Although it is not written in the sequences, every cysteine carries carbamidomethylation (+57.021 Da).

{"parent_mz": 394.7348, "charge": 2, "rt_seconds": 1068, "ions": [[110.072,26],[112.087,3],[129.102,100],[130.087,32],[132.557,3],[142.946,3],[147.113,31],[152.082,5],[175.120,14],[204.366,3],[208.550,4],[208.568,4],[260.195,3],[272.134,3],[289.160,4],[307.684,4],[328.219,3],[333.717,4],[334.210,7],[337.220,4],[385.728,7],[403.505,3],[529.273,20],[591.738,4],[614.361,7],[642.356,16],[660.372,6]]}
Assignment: KQANSIK (prob. 55%)
Peak annotations:
147.113 y1
260.195 y2
660.372 y6
529.273 b5
642.356 b6
129.102 y1-H2O
130.087 y1-NH3
614.361 a6
385.728 precursor-H2O 2+

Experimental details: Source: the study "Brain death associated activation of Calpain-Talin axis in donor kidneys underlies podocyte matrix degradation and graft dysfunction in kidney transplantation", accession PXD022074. The sample comes from Homo sapiens. The sample: run type: fraction series; material: kidney cortex biopsy, pooled; fraction: gel slice 12. The enzyme used for digestion was trypsin. What were the spectra measured on? Q Exactive HF.